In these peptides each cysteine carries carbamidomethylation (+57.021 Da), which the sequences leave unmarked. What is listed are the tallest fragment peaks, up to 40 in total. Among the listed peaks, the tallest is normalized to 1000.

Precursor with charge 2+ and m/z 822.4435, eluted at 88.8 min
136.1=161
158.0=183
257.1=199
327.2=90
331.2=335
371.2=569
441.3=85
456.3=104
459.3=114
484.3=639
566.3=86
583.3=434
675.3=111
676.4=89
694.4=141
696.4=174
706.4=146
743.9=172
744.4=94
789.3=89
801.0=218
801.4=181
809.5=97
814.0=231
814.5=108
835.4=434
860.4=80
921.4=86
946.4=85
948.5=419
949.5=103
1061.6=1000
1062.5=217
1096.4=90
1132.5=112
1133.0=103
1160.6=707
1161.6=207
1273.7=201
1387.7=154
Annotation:
y(3) +PSK 331.2
y(4) +K 459.3
y(6) +SE 675.3
y(7) +C 835.4
y(8) +L 948.5
y(9) +L 1061.6
y(10) +V 1160.6
y(11) +L 1273.7
y(12) +N 1387.7
y(12)^2 694.4
y(13)^2 +V 743.9
b(1) +(carb)-N 158.0
b(2) +V 257.1
b(3) +N 371.2
b(4) +L 484.3
b(5) +V 583.3
b(6) +L 696.4
b(7) +L 809.5
y(4)-H2O 441.3
b(5)-NH3 566.3
a(4) 456.3
y(8) 13C 949.5
y(9) 13C 1062.5
y(10) 13C 1161.6
Rank 1: (carb)-NVNLVLLCSEKPSK, good, 90%
Modified residues: carbamylation on the N-terminus
Elemental formula: C70H122N20O23S
Calculated monoisotopic mass: 1642.8712 Da
Observed mass: 1642.872 Da
Order not shown by the fragments: S9-E10, P12-K14

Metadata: The sample analysed here came from Homo sapiens. Protein digestion was performed with trypsin. Acquisition details: instrument Orbitrap Fusion Lumos, fragmentation HCD. Fragment m/z values are accurate only to about 0.5.